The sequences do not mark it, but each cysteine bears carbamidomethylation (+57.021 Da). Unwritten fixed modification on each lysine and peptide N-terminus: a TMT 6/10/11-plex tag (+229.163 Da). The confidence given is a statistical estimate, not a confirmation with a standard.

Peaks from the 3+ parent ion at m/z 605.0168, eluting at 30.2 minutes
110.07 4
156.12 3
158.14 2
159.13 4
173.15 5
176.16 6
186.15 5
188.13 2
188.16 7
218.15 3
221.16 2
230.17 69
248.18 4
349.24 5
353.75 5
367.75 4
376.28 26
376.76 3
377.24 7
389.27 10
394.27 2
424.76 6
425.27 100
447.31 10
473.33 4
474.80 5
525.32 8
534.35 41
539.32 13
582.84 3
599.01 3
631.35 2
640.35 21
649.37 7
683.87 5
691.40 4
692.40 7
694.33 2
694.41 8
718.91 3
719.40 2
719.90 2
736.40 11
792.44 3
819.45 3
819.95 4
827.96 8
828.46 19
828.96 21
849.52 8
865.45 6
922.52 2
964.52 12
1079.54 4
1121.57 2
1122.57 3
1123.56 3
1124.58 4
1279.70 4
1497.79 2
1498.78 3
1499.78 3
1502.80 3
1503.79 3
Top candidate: FKDVESDSAK
Est. probability: 0.99
Modified residues: only the fixed ones | Chemical formula: C72[13C]12H136N15[15N]3O25 | Calculated mass: 1812.0238 Da | Explained intensity: 65% | Cleavages seen: 9 of 9 | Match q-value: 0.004 | From protein: Protein disulfide-isomerase (P4hb, P09103) | Location: 163-172 | Organism: Mus musculus | Precursor neutral mass: 1812.029 Da | Specificity: one end was not made by the enzyme | Order taken from the database: none
Fragment annotation:
* 230.17 = cleaved tag
* 349.24 = a1
* 367.75 = b2++
* 376.28 = y1
* 377.24 = b1
* 425.27 = b3++
* 447.31 = y2
* 474.80 = b4++
* 534.35 = y3
* 539.32 = b5++
* 582.84 = b6++
* 599.01 = prec-H2O+++
* 640.35 = b7++
* 649.37 = y4
* 683.87 = b8++
* 718.91 = y9++
* 736.40 = y5
* 849.52 = b3
* 865.45 = y6
* 964.52 = y7
* 1079.54 = y8
* 1279.70 = b7

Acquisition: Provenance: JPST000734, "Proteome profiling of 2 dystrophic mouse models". The sample was obtained from Mus musculus. Sample conditions: strain: C57BL/6 background; material: tibialis anterior muscle; health: mixed: healthy and Duchenne muscular dystrophy models; time: 80 weeks of age; multiplexed genotypes: wild type, mdx, mdx52 (3 mice each); fraction: IEF fraction 58. The proteins were cleaved with trypsin. The fragmentation method was HCD, and the measurements were made on Q Exactive.